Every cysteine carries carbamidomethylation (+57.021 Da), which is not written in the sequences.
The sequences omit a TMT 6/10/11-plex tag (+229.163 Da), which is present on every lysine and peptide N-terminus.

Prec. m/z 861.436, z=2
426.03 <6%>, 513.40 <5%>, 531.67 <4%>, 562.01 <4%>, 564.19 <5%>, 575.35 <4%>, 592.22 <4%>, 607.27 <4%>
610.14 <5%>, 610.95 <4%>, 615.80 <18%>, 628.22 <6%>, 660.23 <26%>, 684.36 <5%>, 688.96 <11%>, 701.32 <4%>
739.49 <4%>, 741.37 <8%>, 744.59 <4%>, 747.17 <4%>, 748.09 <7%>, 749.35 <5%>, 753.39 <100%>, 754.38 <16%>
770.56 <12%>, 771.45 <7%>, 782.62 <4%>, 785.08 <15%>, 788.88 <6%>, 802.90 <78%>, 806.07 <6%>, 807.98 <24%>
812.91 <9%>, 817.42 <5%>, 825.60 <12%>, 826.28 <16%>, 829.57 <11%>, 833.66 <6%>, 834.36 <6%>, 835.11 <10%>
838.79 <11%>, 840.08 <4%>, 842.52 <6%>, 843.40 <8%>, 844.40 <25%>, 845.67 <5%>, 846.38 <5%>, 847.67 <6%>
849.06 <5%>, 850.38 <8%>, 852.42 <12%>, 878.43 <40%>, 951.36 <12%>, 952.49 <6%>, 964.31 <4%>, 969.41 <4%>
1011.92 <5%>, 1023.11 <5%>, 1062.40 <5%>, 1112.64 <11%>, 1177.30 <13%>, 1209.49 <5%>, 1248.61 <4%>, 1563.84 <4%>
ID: GYSFGHPSSVAGEVV
Confidence: confident, 99%
Modifications: only the fixed ones
Elemental formula: C75[13C]4H117N18[15N]O24
Calculated mass: 1720.8623 Da
Explained intensity: 48%
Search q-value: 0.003
Protein: Carbamoyl-phosphate synthase [ammonia], mitochondrial (Cps1, P07756)
Cleavage: one end was not made by the enzyme
Order taken from the database: G1-F4, P7-S8, S9-V10, A11-G12
Peaks accounted for:
660.23 y7
684.36 b4
688.96 b12++
741.37 b5
753.39 b13++
802.90 b14++
826.28 y9-H2O
844.40 y9
850.38 a6
852.42 prec-H2O++
878.43 b6
1062.40 b8
1248.61 b10

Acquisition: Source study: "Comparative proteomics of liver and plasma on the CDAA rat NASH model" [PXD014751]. The sample analysed here came from Rattus norvegicus. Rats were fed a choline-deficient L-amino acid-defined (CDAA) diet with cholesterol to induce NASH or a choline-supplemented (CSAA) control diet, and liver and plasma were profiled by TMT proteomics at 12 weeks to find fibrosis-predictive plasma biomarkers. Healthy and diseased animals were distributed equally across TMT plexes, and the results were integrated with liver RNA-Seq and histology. Experimental condition: strain: Han Wistar (RjHan:WI); time: 12 weeks on diet; diet: CDAA and CSAA animals mixed in one TMT plex. Protease: trypsin. Recorded with CID fragmentation (instrument: Orbitrap Fusion Lumos). MS2 resolution: low (0.5 m/z tolerance).